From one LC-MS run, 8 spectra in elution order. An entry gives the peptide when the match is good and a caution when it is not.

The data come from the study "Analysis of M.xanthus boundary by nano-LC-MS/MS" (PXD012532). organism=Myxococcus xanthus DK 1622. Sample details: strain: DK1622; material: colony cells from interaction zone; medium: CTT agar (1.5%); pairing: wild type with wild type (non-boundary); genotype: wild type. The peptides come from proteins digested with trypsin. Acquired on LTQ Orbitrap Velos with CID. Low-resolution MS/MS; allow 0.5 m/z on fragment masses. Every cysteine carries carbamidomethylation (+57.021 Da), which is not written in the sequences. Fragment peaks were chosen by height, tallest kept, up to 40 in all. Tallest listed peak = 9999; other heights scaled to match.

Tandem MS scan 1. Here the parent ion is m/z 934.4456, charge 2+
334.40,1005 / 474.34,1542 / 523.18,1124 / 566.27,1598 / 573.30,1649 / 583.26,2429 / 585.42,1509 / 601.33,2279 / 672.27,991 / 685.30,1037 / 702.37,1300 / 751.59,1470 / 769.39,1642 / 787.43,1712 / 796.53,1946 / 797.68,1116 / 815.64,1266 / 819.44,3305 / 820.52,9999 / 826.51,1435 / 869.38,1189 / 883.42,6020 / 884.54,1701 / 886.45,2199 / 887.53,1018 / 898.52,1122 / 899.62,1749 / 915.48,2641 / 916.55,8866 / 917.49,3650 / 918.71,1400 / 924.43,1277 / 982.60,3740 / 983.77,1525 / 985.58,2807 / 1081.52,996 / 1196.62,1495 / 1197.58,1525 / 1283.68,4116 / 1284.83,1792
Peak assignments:
y(4)	523.18
y(7) +GFV	826.51
y(8) +G	883.42
y(9) +V	982.60
y(10) +V	1081.52
y(11) +D	1196.62
y(12) +S	1283.68
y(15)++ +NGH	796.53
b(5)	585.42
b(6) +S	672.27
b(7) +D	787.43
b(8) +V	886.45
b(9) +V	985.58
b(8)-NH3	869.38
y(6) or b(7)-H2O	769.39
y(8) iso1	884.54
b(8) iso1	887.53
y(9) iso1	983.77
y(12) iso1	1284.83
Putative peptide: YINGHSDVVGGFVCTSR
Assignment confidence: secure, 99%
Bonds covered: 8 of 16 | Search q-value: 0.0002 | From protein: Cys/Met metabolism PLP-dependent enzyme (MXAN_2035, Q1DAQ9) | Precursor neutral mass: 1866.877 Da | Order taken from the database: Y1-I2, N3-H5, G11-V13, C14-R17

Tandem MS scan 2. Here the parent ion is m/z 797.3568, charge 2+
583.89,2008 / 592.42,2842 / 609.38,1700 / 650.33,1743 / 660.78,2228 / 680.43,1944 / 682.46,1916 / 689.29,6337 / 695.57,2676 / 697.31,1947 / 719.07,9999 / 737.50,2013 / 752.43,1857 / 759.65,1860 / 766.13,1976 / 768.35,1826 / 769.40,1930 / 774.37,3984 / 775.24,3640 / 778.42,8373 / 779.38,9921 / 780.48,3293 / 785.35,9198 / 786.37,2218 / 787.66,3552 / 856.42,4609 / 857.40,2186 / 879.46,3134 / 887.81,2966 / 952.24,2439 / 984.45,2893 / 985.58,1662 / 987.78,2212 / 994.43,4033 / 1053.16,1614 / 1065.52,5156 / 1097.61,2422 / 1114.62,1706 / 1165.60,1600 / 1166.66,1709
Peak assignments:
y(5)	650.33
y(8) +GGD	879.46
y(9) +D	994.43
y(10) +A	1065.52
y(13)++ +PSA	660.78
y(14)++ +G	689.29
b(13)	1114.62
b(8)-H2O	697.31
Putative peptide: SEGPSAADGGDLGWFK
Assignment confidence: probable, 90%
Bonds covered: 7 of 15 | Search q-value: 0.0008 | From protein: Peptidylprolyl cis-trans isomerase (MXAN_0468, Q1DF35) | Precursor neutral mass: 1592.699 Da | Order taken from the database: S1-E2, P4-A6, G9-D11, L12-G13, W14-K16

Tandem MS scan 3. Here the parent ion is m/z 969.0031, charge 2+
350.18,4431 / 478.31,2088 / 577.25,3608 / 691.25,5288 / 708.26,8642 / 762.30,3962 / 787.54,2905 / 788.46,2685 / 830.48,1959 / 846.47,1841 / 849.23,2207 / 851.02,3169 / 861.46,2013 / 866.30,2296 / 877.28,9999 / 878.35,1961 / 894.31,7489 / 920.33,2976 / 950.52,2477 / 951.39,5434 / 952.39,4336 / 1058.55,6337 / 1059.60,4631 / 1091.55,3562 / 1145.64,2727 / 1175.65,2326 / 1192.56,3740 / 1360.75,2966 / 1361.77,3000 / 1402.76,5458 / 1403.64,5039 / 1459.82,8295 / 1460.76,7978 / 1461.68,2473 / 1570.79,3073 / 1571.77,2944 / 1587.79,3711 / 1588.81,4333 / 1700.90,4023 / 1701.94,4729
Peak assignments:
y(5)	577.25
y(6) +N	691.25
y(7) +A	762.30
y(8) +D	877.28
y(10) +LT	1091.55
y(11) +T	1192.56
y(13) +PL	1402.76
y(14) +G	1459.82
y(15) +Q	1587.79
y(16) +I	1700.90
y(16)++	851.02
b(3) +VHI	350.18
b(4) +Q	478.31
b(8)	846.47
b(11) +LTD	1175.65
b(13) +AN	1360.75
b(15) +PM	1588.81
b(16)++ +A	830.48
b(15)-H2O or y(15)-NH3	1570.79
y(8) iso1	878.35
b(13) iso1	1361.77
y(13) iso1	1403.64
y(14) iso1	1460.76
y(16) iso1	1701.94
Putative peptide: VHIQGPLTLTDANPMAMK
Assignment confidence: secure, 99%
Bonds covered: 12 of 17 | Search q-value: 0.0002 | From protein: Uncharacterized protein (MXAN_2595, Q1D959) | Precursor neutral mass: 1935.992 Da | Order taken from the database: V1-H2, P6-L7, L9-T10, P14-M15, M17-K18

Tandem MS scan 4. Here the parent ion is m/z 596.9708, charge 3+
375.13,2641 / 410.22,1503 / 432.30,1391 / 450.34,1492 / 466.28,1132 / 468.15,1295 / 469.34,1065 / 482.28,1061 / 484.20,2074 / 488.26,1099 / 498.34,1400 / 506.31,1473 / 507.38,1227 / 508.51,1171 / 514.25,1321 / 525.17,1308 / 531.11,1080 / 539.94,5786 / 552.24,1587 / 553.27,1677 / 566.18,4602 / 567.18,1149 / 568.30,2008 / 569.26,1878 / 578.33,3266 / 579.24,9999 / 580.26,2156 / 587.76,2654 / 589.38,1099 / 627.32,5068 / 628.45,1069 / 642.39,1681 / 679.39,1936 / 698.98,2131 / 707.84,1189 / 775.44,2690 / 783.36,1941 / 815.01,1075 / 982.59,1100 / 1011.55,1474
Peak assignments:
y(3) +AER	375.13
y(4) +L	488.26
y(5) +T	589.38
y(7) +GE	775.44
y(12)++	679.39
b(5)	432.30
b(7) +PI	642.39
b(14)++	707.84
b(14)-H2O++	698.98
Putative peptide: AAGMTPIICVGETLAER
Assignment confidence: probable, 90%
Bonds covered: 6 of 16 | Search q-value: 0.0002 | From protein: Triosephosphate isomerase (tpiA, Q1D8I9) | Precursor neutral mass: 1787.891 Da | Order taken from the database: A1-T5, P6-I7, I8-V10, G11-E12, A15-R17

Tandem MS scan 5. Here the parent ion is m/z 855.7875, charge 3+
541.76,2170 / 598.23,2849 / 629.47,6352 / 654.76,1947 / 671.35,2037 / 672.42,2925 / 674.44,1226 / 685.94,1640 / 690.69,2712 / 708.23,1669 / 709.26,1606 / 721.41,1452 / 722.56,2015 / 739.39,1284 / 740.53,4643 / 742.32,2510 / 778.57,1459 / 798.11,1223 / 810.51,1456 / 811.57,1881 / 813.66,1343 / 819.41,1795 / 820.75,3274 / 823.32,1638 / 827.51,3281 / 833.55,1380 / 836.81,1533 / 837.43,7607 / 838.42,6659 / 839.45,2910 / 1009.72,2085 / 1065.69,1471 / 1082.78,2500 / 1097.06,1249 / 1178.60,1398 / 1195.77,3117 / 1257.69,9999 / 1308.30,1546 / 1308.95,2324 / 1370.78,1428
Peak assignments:
y(12)	1257.69
y(12)++	629.47
y(13) +I	1370.78
y(13)++	685.94
b(12)	1082.78
b(13) +I	1195.77
b(14) +I	1308.95
b(23)++	1097.06
b(12)-NH3	1065.69
Putative peptide: AGGNQNADGILAIIPTNGSAEEVIIK
Assignment confidence: uncertain, 60%
Other possibilities: other, uncertain, 40%
Precursor neutral mass: 2564.341 Da

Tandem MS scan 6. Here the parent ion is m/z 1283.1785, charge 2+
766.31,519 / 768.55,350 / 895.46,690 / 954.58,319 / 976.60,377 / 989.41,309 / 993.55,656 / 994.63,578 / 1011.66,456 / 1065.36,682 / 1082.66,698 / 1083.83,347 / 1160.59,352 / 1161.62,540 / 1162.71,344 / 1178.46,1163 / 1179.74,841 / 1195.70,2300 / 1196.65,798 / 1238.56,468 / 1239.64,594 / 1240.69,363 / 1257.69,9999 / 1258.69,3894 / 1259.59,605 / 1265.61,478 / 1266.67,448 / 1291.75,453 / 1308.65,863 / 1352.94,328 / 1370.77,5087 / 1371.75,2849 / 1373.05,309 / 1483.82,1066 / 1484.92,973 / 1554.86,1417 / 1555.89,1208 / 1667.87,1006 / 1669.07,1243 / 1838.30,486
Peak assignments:
y(11)	1160.59
y(12) +P	1257.69
y(13) +I	1370.77
y(14) +I	1483.82
y(15) +A	1554.86
y(16) +L	1667.87
b(11)	1011.66
b(12) +A	1082.66
b(13) +I	1195.70
b(14) +I	1308.65
y(12)-H2O	1239.64
y(13)-H2O	1352.94
b(11)-H2O	993.55
b(12)-NH3	1065.36
b(13)-NH3	1178.46
b(14)-NH3	1291.75
b(12) iso1	1083.83
b(13) iso1	1196.65
y(12) iso1	1258.69
y(13) iso1	1371.75
y(14) iso1	1484.92
y(15) iso1	1555.89
y(16) iso1	1669.07
Putative peptide: AGGNQNADGILAIIPTNGSAEEVIIK
Assignment confidence: probable, 90%
Bonds covered: 6 of 25 | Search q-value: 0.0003 | From protein: Conserved domain protein (MXAN_5024, Q1D2E4) | Precursor neutral mass: 2564.342 Da | Order taken from the database: A1-I10, T16-K26

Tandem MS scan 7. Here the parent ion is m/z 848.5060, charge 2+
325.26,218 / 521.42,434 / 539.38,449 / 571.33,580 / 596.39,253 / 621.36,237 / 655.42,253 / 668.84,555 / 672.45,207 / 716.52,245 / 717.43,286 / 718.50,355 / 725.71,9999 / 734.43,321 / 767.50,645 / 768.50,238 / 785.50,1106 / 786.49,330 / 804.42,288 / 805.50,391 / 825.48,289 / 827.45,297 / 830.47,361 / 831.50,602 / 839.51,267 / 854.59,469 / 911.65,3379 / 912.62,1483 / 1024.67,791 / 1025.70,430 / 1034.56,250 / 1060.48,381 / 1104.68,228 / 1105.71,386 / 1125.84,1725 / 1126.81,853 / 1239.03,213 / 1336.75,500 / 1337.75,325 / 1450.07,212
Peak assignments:
y(8)	854.59
y(9) +G	911.65
y(10) +I	1024.67
y(11) +T	1125.84
y(14)++ +PNI	725.71
b(5)	571.33
b(6) +T	672.45
b(7) +I	785.50
y(14)-H2O++	716.52
b(6)-NH3	655.42
b(7)-H2O	767.50
b(8)-NH3	825.48
parent-H2O++	839.51
b(7) iso1	786.49
y(9) iso1	912.62
y(10) iso1	1025.70
y(11) iso1	1126.81
Putative peptide: FVPNITIGPVVVEAIK
Assignment confidence: probable, 90%
Bonds covered: 5 of 15 | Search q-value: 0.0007 | From protein: Ribulose-phosphate 3-epimerase (rpe, Q1CYV1) | Precursor neutral mass: 1694.997 Da | Order taken from the database: F1-V2, P3-I5, P9-K16

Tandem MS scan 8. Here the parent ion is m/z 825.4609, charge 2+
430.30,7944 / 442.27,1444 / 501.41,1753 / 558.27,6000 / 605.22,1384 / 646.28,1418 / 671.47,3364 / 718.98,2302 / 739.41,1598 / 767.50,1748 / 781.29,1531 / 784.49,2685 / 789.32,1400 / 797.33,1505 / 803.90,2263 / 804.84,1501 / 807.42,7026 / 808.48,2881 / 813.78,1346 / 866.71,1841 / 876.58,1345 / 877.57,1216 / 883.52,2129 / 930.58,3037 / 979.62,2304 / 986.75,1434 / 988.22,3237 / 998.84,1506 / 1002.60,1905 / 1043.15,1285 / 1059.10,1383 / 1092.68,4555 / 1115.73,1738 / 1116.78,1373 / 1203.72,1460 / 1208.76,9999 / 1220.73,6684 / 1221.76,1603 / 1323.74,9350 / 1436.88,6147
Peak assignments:
y(4)	430.30
y(5) +A	501.41
y(6) +G	558.27
y(7) +L	671.47
y(8) +I	784.49
y(9) +V	883.52
y(12) +PLD	1208.76
y(12)++	605.22
y(13) +D	1323.74
y(14) +I	1436.88
y(14)++	718.98
b(4)	442.27
b(7) +PLD	767.50
b(9) +VI	979.62
b(10) +L	1092.68
b(12) +GA	1220.73
b(12)-NH3	1203.72
a(7)	739.41
b(12) iso1	1221.76
Putative peptide: NVIDPLDVILGAPADK
Assignment confidence: secure, 99%
Bonds covered: 9 of 15 | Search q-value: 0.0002 | From protein: Valine--tRNA ligase (valS, Q1D3Z2) | Precursor neutral mass: 1648.907 Da | Order taken from the database: N1-V2, P5-D7, P13-K16